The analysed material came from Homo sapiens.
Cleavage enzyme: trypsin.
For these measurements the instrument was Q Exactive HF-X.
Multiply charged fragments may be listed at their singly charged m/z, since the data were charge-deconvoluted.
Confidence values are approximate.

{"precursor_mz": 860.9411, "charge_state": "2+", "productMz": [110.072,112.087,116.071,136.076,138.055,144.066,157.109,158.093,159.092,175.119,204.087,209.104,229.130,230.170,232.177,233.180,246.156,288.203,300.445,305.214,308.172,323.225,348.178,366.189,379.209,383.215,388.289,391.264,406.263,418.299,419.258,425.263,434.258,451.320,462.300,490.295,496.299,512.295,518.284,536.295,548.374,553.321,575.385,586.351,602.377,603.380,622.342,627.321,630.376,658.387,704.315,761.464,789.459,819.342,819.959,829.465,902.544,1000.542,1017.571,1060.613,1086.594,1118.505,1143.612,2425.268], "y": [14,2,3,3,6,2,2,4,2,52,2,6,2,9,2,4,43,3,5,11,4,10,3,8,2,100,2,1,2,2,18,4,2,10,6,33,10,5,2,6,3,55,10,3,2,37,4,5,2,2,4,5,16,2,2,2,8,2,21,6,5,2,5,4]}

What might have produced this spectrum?
[+304.2071]-NAIWIDC[+47.9847]GIHAR
Certainty: highly likely, 90%

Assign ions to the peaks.
m/z 110.072: immonium H
m/z 112.087: immonium R-NH3
m/z 157.109: y1-H2O
m/z 158.093: y1-NH3
m/z 159.092: immonium W
m/z 175.119: y1
m/z 209.104: int HA
m/z 229.130: y2-NH3
m/z 246.156: y2
m/z 305.214: cleaved tag
m/z 308.172: int GIH
m/z 366.189: y3-NH3
m/z 379.209: int GIHA
m/z 383.215: y3
m/z 391.264: a1
m/z 419.258: b1
m/z 462.300: a2
m/z 490.295: b2
m/z 496.299: y4
m/z 536.295: y5-NH3
m/z 553.321: y5
m/z 575.385: a3
m/z 586.351: b3-NH3
m/z 603.380: b3
m/z 704.315: y6
m/z 761.464: a4
m/z 789.459: b4
m/z 819.342: y7
m/z 902.544: b5
m/z 1000.542: b6-NH3
m/z 1017.571: b6
m/z 1118.505: y9

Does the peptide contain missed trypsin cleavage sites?
Count: 0.

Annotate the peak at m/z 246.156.
For m/z 246.156, the assignment is y2: the last 2 residues (AR), charge 1+.

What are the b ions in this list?
b1, b2, b3, b4, b5 and b6.

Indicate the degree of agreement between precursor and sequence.
The error is -0.6 ppm, given a calculated m/z of 860.9416.